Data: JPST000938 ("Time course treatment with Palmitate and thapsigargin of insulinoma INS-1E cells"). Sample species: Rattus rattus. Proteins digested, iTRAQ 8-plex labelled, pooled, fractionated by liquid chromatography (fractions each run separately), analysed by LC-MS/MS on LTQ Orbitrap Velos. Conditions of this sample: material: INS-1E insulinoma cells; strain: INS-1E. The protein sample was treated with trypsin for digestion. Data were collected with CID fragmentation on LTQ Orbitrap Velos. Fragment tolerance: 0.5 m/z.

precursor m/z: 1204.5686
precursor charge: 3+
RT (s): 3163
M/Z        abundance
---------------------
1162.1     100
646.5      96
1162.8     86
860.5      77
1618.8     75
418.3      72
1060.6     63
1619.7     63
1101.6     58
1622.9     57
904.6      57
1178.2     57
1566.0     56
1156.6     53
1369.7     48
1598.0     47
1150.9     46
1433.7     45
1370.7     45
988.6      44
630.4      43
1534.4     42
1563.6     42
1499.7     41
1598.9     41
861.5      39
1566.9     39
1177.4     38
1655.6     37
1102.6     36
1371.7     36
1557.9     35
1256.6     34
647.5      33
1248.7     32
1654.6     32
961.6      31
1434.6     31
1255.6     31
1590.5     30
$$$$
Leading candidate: [+304.2054]-IIDEEGVESINDM[+15.9949]FHENAM[+15.9949]LQTENNNLR
Probability correct: 90%
Elemental formula: C143[13C]7H239N42[15N]O56S2; Bonds covered: 12 of 27; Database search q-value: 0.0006; Neutral mass: 3610.684 Da; Stretches of unproven order: I2-D3, E8-D12, M13-E16, N17-A18, T22-E23, N24-R28
Fragment matches:
630.4	y5
860.5	y7
988.6	y8
1101.6	y9
1248.7	y10
1433.7	y12
1598.0	y27^2+
418.3	b1
646.5	b3
904.6	b5
961.6	b6
1060.6	b7
1618.8	b12
1256.6	b19^2+
647.5	b3 iso1
861.5	y7 iso1
1102.6	y9 iso1
1434.6	y12 iso1
1619.7	b12 iso1